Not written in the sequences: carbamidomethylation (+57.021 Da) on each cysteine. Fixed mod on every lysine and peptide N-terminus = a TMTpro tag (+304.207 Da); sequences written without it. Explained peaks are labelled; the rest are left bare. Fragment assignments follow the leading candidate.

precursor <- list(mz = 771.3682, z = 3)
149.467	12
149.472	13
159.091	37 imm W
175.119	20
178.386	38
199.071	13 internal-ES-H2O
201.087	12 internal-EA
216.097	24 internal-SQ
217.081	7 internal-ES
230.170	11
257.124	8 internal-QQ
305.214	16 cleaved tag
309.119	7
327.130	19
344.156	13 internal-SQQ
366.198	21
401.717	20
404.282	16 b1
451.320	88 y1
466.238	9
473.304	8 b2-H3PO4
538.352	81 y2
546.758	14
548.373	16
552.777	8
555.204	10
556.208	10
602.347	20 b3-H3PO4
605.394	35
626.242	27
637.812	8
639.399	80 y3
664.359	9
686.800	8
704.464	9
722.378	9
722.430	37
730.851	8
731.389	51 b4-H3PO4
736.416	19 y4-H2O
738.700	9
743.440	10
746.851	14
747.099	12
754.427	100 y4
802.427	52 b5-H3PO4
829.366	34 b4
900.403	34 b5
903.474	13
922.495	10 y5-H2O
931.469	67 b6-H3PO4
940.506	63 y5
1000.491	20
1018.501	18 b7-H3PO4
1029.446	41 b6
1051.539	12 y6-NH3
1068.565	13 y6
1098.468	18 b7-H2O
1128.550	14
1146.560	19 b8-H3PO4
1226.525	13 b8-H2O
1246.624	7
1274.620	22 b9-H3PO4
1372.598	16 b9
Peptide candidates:
1) VS[+79.9663]EEAESQQWDTSK - 99%
PTMs: phosphorylation on S2
Chemical formula: C83[13C]14H153N20[15N]4O38P
Mass error: -1.7 ppm
Intensity explained: 68%
Cleavages seen: 10 of 13
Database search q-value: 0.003
Neutral mass: 2311.083 Da
Residues the ladder does not order: S2-E4, S7-Q8

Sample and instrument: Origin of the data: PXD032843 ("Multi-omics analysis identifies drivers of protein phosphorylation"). The biological material was derived from Mus musculus. The sample: strain: Collaborative Cross strains (mixed in multiplex); material: kidney; treatment: fasted 6 hours; extract: Fe-NTA phosphopeptide enrichment; multiplexed samples: male and female mice of 58 Collaborative Cross strains plus pooled reference. Protein cleavage by trypsin. The spectra were recorded with HCD fragmentation.